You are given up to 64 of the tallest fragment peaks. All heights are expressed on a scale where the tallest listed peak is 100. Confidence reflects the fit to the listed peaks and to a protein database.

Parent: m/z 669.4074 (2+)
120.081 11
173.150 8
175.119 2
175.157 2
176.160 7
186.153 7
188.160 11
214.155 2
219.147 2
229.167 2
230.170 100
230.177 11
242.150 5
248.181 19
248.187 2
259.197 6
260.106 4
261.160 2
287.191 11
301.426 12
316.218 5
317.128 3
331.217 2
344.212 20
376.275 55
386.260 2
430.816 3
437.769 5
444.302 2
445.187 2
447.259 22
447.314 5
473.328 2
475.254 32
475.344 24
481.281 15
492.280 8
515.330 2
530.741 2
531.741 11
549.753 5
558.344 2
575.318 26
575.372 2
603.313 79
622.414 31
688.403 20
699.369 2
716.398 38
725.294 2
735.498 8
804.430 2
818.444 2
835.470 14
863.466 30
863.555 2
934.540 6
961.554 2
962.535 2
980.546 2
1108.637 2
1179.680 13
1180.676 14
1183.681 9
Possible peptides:
* (tmt)-GGMQIFVK(tmt) | secure
Molecular formula: C56[13C]8H106N12[15N]2O14S
Precursor error: +4.5 ppm
Share of listed intensity explained: 74%
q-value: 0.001
Residues whose order the peaks leave open: none
Matched peaks: 120.08 = immonium F | 214.16 = QI-28 internal | 230.17 = tag ion | 242.15 = QI internal | 259.20 = a(1) | 260.11 = MQ internal | 261.16 = IF internal | 287.19 = b(1) | 316.22 = a(2) | 317.13 = GMQ internal | 344.21 = b(2) | 376.28 = y(1) | 447.26 = a(3) | 475.25 = b(3) | 475.34 = y(2) | 575.32 = a(4) | 603.31 = b(4) | 622.41 = y(3) | 688.40 = a(5) | 699.37 = b(5)-17 | 716.40 = b(5) | 735.50 = y(4) | 835.47 = a(6) | 863.47 = b(6) | 863.56 = y(5) | 934.54 = a(7) | 962.54 = b(7)

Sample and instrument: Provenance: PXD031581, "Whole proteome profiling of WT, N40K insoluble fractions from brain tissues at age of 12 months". The specimen is from Mus musculus. The sample: run type: fraction series; material: hippocampus; time: 12 months of age; extract: RIPA-insoluble fraction (8 M urea, 2% SDS); tmt mix: wild type and N40K transgenic; fraction: 32. Protease for the digest: trypsin. Instrument = Q Exactive HF; fragmentation = HCD.